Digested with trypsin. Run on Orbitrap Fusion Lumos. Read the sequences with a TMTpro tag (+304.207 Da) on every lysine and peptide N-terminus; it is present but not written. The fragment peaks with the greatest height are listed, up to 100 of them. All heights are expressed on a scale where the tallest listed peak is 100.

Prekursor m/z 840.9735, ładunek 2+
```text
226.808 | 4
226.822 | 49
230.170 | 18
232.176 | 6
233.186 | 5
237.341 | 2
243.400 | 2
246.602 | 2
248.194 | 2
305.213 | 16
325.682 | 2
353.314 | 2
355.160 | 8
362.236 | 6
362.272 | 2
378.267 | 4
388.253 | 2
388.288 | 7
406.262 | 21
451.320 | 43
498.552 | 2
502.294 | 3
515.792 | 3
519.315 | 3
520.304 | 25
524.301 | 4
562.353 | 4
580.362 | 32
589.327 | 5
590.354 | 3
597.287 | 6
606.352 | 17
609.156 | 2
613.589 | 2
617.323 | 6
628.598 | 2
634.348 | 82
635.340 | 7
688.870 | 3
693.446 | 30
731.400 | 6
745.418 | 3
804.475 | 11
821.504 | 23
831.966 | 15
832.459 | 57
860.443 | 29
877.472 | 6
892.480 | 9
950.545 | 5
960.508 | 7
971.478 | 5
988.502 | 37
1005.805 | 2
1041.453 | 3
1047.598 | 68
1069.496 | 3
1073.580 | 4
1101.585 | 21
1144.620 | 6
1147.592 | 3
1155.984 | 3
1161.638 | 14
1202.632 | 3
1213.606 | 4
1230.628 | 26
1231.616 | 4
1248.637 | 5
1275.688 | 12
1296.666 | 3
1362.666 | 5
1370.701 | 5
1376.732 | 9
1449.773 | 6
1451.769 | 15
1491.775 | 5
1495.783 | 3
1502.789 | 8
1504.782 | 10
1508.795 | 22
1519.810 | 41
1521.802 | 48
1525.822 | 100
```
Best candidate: TNNPEQLEK - 0.99
Modified residues: only the fixed ones; Share of listed intensity explained: 58%; Bond coverage: 8 of 8; Precursor neutral mass: 1679.932 Da
Fragment annotation:
mz,ion
305.213,intact tag
355.160,internal-PEQ
378.267,a1
406.262,b1
451.320,y1
502.294,b2-18
515.792,y6-17^2
520.304,b2
524.301,y6^2
562.353,y2-18
580.362,y2
597.287,internal-PEQLE
606.352,a3
617.323,b3-17
634.348,b3
693.446,y3
731.400,b4
804.475,y4-17
821.504,y4
831.966,parent-18^2
832.459,parent-17^2
860.443,b5
950.545,y5
960.508,a6
971.478,b6-17
988.502,b6
1047.598,y6
1101.585,b7
1144.620,y7-17
1161.638,y7
1202.632,a8
1213.606,b8-17
1230.628,b8
1275.688,y8